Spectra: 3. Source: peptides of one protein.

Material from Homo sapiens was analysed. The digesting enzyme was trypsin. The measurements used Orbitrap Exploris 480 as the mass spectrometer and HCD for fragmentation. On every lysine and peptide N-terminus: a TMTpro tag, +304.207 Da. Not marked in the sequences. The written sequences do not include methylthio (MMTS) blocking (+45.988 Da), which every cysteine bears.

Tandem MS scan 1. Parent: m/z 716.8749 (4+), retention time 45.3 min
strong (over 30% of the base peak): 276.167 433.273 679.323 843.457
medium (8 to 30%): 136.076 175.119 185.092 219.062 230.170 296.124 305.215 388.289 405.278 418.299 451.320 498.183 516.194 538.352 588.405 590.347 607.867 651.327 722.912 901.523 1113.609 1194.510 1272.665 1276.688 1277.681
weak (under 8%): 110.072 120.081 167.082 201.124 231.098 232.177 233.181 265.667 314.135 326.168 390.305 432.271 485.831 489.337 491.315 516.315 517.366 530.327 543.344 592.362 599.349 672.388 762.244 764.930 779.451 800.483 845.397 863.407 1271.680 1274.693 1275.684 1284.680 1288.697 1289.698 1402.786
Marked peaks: 451.320 [y1 +K], 538.352 [y2 +S], 485.831 [y3++ +K], 543.344 [y4++ +D], 607.867 [y5++ +E], 672.388 [y6++ +E], 722.912 [y7++ +T], 779.451 [y8++ +I], 433.273 [b1 +Q], 530.327 [b2 +P], 679.323 [b3 +C], 863.407 [b5 +PS], 1194.510 [b8 +ESD], 599.349 [y5-NH3++], 845.397 [b5-H2O], 405.278 [a1], 651.327 [a3], 296.124 [internal-PSE-H2O], 314.135 [internal-PSE], 516.194 [internal-PSESD], 305.215 [cleaved tag]
Peptide: QPCPSESDIITEEDKSK - near certain, 99%

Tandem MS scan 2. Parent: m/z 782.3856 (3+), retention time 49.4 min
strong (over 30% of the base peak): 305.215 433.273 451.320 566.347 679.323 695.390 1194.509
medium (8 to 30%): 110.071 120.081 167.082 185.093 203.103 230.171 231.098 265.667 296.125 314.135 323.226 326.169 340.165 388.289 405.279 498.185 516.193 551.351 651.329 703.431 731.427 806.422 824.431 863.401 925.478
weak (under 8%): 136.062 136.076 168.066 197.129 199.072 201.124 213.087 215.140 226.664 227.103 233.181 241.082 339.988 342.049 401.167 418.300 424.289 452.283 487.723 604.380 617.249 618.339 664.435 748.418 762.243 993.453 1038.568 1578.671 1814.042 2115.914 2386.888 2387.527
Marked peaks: 451.320 [y1 +K], 566.347 [y2 +D], 695.390 [y3 +E], 824.431 [y4 +E], 925.478 [y5 +T], 1038.568 [y6 +I], 433.273 [b1 +Q], 679.323 [b3 +PC], 863.401 [b5 +PS], 1194.509 [b8 +ESD], 806.422 [y4-H2O], 405.279 [a1], 651.329 [a3], 167.082 [internal-PS-H2O], 185.093 [internal-PS], 197.129 [internal-IT-H2O], 203.103 [internal-TE-CO], 213.087 [internal-TE-H2O], 215.140 [internal-IT], 231.098 [internal-TE], 296.125 [internal-PSE-H2O], 314.135 [internal-PSE], 401.167 [internal-PSES], 516.193 [internal-PSESD], 305.215 [cleaved tag]
Peptide: QPCPSESDIITEEDK - near certain, 99%

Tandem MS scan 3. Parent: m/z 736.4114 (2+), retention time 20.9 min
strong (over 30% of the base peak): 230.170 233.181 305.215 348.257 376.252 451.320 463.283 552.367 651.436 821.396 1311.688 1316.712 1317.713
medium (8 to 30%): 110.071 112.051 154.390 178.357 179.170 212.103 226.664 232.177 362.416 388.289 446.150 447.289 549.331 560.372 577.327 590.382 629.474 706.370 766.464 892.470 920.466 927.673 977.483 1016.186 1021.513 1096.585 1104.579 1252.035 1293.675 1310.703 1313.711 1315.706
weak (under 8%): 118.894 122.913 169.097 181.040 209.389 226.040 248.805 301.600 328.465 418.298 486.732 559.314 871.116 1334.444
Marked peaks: 451.320 [y1 +K], 552.367 [y2 +T], 651.436 [y3 +V], 766.464 [y4 +D], 1096.585 [y7 +SNE], 376.252 [b1 +A], 463.283 [b2 +S], 577.327 [b3 +N], 706.370 [b4 +E], 821.396 [b5 +D], 920.466 [b6 +V], 1021.513 [b7 +T], 559.314 [b3-H2O], 348.257 [a1], 549.331 [a3], 892.470 [a6], 446.150 [internal-SNED], 305.215 [cleaved tag]
Peptide: ASNEDVTK - near certain, 99%

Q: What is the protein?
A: PC4 and SFRS1-interacting protein (PSIP1, O75475).

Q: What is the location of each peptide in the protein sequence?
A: ASNEDVTK (128-135), QPCPSESDIITEEDK (202-216), QPCPSESDIITEEDKSK (202-218).

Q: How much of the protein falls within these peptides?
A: Of the 530 residues in the protein, the peptides cover 25, or 5%.